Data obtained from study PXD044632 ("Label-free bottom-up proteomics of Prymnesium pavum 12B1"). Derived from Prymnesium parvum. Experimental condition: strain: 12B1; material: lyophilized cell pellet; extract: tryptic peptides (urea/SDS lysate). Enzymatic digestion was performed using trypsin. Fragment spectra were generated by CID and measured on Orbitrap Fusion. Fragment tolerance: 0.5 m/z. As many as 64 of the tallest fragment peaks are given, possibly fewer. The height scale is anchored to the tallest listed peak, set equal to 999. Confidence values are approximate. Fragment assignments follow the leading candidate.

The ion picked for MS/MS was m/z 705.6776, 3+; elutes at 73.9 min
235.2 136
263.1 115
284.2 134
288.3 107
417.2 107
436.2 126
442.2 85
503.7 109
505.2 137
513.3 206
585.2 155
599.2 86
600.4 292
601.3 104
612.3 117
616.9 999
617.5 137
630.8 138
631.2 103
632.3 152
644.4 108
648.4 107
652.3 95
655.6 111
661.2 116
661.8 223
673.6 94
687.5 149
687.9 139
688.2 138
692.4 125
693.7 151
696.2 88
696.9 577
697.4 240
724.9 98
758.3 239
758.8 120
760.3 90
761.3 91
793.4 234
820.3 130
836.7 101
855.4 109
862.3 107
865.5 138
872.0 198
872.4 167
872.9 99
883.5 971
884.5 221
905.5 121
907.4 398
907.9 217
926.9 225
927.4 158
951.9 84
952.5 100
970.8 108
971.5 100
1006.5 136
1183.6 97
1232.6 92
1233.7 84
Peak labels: 284.2 -> b3-H2O, 288.3 -> y2, 417.2 -> y3, 442.2 -> b9(2+), 503.7 -> y7(2+), 600.4 -> b6, 601.3 -> b6 isotope, 616.9 -> y9(2+), 648.4 -> b12(2+), 673.6 -> y10(2+), 692.4 -> y5, 696.2 -> b7-NH3, 758.3 -> y12(2+), 820.3 -> y6, 836.7 -> y13(2+), 872.0 -> y14(2+), 883.5 -> b9, 884.5 -> b9 isotope, 907.4 -> y15(2+), 970.8 -> b17(2+), 1006.5 -> y7, 1232.6 -> y9, 1233.7 -> y9 isotope
Matches:
1) DSVAARP[Oxidation]GIPEWQM[Oxidation]QELR, leaning